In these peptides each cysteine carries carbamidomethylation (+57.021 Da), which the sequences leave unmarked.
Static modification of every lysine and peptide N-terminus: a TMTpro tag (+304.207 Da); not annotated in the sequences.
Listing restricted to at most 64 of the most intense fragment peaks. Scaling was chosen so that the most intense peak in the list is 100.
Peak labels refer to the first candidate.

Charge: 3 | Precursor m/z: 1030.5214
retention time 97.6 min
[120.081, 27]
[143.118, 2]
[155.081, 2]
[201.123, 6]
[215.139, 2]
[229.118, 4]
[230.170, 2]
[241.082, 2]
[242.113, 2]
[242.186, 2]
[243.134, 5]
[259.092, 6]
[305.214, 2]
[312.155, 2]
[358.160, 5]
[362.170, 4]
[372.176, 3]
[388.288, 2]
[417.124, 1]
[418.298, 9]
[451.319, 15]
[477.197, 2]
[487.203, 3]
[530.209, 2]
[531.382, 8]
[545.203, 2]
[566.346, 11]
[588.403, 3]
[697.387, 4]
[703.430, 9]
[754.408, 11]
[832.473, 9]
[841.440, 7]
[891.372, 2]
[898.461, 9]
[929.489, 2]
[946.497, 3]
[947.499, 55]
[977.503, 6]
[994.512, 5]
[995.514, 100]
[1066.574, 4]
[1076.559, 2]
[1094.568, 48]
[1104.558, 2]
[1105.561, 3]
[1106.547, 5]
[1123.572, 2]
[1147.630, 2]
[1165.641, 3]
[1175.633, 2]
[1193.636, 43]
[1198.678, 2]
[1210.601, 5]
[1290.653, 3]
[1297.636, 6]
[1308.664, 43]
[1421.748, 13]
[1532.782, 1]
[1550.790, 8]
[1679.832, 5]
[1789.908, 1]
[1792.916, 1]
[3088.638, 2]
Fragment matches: 995.514 = y7; 947.499 = b6; 1094.568 = b7; 1308.664 = b9; 1193.636 = b8; 120.081 = F immonium; 451.319 = y1; 1421.748 = b10; 566.346 = y2; 754.408 = y4; 832.473 = b5; 898.461 = y6; 703.430 = b4; 418.298 = b1; 531.382 = b2; 1550.790 = b11; 841.440 = y5; 259.092 = int(EE); 201.123 = int(LS); 977.503 = y7-18; 1297.636 = y10; 1679.832 = b12; 1106.547 = y8-17; 358.160 = int(DLE); 243.134 = int(LE); 1210.601 = y9; 697.387 = y3; 362.170 = int(DFV); 229.118 = int(DL); 1066.574 = a7; 372.176 = int(LEE); 1290.653 = b9-18; 1105.561 = y8-18; 487.203 = int(DLEE); 588.403 = b3; 1165.641 = a8; 305.214 = whole tag; 545.203 = int(PGSGMD); 1123.572 = y8; 1076.559 = b7-18; 929.489 = b6-18; 215.139 = int(LE-28); 155.081 = int(PG); 1175.633 = b8-18; 241.082 = int(EE-18); 477.197 = int(DFVD); 242.113 = int(PGS); 1532.782 = b11-18; 417.124 = int(GDED); 1792.916 = b13
Possible identities:
  LLGDEDFVDLEELSSQPGSGMDK 0.99
Elemental formula: C121[13C]14H215N27[15N]4O48S | Bonds covered: 22 of 22 | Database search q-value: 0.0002

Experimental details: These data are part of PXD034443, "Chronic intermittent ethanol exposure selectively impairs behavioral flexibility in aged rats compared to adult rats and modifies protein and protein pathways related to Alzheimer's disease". The material is from Rattus norvegicus. Conditions of this sample: material: hippocampus; time: aged (70 weeks old at start); tmt mix: ethanol gavage and water gavage rats; fraction: 17. enzyme=trypsin. The mass spectrometer was Q Exactive HF.